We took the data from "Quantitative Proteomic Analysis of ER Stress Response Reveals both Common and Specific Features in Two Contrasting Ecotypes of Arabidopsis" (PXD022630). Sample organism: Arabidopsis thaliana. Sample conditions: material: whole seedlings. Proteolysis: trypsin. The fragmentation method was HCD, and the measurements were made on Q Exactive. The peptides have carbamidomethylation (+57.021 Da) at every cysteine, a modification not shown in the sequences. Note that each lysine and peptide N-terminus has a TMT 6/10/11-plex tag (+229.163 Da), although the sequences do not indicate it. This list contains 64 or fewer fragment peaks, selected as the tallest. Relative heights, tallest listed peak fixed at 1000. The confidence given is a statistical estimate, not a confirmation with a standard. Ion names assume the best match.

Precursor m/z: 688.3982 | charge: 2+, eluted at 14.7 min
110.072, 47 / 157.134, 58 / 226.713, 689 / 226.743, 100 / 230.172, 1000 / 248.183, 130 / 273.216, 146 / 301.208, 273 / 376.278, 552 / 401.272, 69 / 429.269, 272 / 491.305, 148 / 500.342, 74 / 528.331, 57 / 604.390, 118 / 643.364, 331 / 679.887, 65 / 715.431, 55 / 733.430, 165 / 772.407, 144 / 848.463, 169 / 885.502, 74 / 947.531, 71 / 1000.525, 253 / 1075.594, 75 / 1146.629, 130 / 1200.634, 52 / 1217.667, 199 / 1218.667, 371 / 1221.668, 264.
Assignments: 376.278 = y(1) +K | 491.305 = y(2) +D | 604.390 = y(3) +L | 733.430 = y(4) +E | 848.463 = y(5) +D | 947.531 = y(6) +V | 1075.594 = y(7) +Q | 301.208 = b(1) +A | 429.269 = b(2) +Q | 528.331 = b(3) +V | 643.364 = b(4) +D | 772.407 = b(5) +E | 885.502 = b(6) +L | 1000.525 = b(7) +D | 715.431 = y(4)-H2O | 273.216 = a(1) | 401.272 = a(2) | 500.342 = a(3) | 679.887 = parent-NH3 2+ | 230.172 = whole tag
Peptide call: AQVDELDK [90%]
PTMs: only the fixed ones
Elemental formula: C54[13C]8H104N12[15N]2O20
Error: +4.2 ppm
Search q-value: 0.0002
Neutral mass: 1374.782 Da